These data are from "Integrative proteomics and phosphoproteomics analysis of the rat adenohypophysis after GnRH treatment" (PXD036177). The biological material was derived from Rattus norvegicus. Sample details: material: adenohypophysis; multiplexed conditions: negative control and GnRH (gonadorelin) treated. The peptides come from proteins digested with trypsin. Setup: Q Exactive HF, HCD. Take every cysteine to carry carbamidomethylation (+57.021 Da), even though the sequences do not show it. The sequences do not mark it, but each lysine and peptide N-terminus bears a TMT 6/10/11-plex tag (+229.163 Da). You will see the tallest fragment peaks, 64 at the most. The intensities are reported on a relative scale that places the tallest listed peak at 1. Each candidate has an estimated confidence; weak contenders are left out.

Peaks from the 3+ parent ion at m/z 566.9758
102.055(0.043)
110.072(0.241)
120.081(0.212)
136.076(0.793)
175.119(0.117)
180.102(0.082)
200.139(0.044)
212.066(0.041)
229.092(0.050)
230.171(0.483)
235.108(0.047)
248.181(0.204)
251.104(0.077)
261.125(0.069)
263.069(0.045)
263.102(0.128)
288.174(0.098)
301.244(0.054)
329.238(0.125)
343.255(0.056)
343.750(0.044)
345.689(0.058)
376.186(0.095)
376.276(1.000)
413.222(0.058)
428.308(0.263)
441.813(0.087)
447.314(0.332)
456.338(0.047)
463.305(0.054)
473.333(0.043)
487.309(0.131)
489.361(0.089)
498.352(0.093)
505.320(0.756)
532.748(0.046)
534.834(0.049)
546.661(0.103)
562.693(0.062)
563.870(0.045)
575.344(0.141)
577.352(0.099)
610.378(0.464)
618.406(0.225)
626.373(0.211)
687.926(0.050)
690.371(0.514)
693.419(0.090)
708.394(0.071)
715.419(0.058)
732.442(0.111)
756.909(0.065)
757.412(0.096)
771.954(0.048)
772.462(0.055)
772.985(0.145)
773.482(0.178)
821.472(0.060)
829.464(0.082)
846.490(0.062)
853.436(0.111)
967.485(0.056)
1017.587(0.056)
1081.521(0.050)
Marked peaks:
- 376.28: y1
- 505.32: y2
- 618.41: y3
- 732.44: y4
- 846.49: y5
- 329.24: b1
- 428.31: b2
- 575.34: b3
- 690.37: b4
- 853.44: b5
- 967.49: b6
- 1081.52: b7
- 487.31: y2-H2O
- 715.42: y4-NH3
- 829.46: y5-NH3
- 626.37: b4-CH4SO
- 301.24: a1
- 229.09: int. NN
- 263.07: int. M(ox)D
- 102.06: imm E
- 136.08: imm Y
- 230.17: whole tag
Ranked matches:
#1 VVM(ox)DYNNLEK, 99%
Theoretical neutral mass: 1697.9064 Da | Backbone bonds with an ion: 9 of 9 | Protein match: Purine nucleoside phosphorylase (Pnp, P85973) | Position in protein: 245-254 | Taxon: Rattus norvegicus | Measured neutral mass: 1697.906 Da | Residues the ladder does not order: none